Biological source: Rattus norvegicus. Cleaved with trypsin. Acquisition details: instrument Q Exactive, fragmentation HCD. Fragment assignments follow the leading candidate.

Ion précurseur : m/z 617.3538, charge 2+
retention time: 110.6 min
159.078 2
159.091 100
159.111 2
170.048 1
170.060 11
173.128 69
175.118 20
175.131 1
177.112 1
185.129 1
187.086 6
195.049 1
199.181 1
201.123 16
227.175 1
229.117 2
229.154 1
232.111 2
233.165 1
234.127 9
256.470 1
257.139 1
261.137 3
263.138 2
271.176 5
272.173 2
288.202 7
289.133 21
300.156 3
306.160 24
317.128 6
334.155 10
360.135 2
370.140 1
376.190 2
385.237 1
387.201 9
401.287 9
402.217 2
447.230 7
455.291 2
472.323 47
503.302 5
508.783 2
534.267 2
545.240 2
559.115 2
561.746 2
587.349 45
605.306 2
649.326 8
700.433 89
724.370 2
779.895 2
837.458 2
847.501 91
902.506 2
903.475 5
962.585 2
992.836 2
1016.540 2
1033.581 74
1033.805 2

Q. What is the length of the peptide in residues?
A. The peptide has 10 residues.

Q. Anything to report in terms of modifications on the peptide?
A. The answer is no.

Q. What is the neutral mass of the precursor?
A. Result 1232.693 Da; calc: (m/z − 1.00728) × 2.

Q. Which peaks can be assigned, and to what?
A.
175.12: y1 +R
288.20: y2 +L
401.29: y3 +L
472.32: y4 +A
587.35: y5 +D
700.43: y6 +L
847.50: y7 +F
1033.58: y8 +W
201.12: b2 +SI
387.20: b3 +W
534.27: b4 +F
271.18: y2-NH3
508.78: y8-NH3²⁺
173.13: a2
185.13: int. AL
199.18: int. LL-CO
227.18: int. LL
229.12: int. LD
300.16: int. LDA
306.16: int. WF-CO
334.16: int. WF
159.09: immonium W

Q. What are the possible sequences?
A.
- SIWFLDALLR [99%]

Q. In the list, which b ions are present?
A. b2, b3 and b4.

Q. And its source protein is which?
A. RNA polymerase I subunit E (Polr1e, F7ESP7), residues 319 to 328.

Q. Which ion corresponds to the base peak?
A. m/z 159.091 is immonium W: the immonium ion of tryptophan.